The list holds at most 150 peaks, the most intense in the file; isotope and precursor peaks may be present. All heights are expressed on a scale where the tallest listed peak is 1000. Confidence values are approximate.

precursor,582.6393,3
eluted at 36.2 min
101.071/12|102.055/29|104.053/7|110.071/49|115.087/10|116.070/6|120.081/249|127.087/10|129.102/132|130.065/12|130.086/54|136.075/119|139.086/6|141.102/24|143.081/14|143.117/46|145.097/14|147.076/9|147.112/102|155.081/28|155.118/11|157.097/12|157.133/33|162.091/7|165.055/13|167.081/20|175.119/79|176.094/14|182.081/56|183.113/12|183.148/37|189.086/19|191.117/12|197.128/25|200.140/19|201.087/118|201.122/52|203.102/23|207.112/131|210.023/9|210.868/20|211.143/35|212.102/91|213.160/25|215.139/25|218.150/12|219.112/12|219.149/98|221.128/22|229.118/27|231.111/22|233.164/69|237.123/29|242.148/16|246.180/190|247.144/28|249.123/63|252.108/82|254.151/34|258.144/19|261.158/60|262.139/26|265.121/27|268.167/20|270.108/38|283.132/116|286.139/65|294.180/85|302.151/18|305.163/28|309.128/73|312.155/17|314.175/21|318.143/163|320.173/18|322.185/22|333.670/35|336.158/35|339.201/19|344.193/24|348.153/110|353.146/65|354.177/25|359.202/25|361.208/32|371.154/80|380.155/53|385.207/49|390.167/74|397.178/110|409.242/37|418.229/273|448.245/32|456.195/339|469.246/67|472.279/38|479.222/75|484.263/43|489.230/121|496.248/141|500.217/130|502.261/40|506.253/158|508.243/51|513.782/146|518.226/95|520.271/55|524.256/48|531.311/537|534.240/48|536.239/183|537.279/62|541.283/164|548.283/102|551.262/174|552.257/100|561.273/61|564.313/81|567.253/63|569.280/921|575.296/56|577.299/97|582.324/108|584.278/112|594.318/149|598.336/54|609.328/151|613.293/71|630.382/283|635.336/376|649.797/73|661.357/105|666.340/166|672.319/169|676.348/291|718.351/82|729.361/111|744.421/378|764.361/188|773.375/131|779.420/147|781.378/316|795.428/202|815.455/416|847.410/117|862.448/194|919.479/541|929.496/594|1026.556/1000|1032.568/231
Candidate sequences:
- AESTFIAPNANVLGDVK | almost certain
Modified residues: none; Formula: C77H124N20O26; Theoretical neutral mass: 1744.8996 Da; Cleavages seen: 12 of 16; Source protein: Gamma carbonic anhydrase (PPAR00522_LOCUS14646, A0A7S0YK00); Observed mass: 1744.896 Da
Fragment matches:
102.055 → imm E
120.081 → imm F
129.102 → y_1-H2O
130.086 → y_1-NH3
147.112 → y_1
201.087 → b_2
246.180 → y_2
270.108 → b_3-H2O
286.139 → LGD internal
354.177 → APNA internal
361.208 → y_3
371.154 → b_4-H2O
385.207 → VLGD internal
418.229 → y_4
496.248 → PNANV internal
508.243 → a_5
513.782 → y_10 2+
518.226 → b_5-H2O
531.311 → y_5
536.239 → b_5
630.382 → y_6
744.421 → y_7
815.455 → y_8
929.496 → y_9
1026.556 → y_10

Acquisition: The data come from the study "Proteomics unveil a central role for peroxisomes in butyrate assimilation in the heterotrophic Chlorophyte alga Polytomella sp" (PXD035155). organism=Polytomella sp. SAG 198.80. The sample: strain: SAG 198.80; material: cells; medium: HBP medium with butyrate (1 gC/L); time: exponential growth phase. The protease here was trypsin. Instrument of acquisition: Q Exactive HF.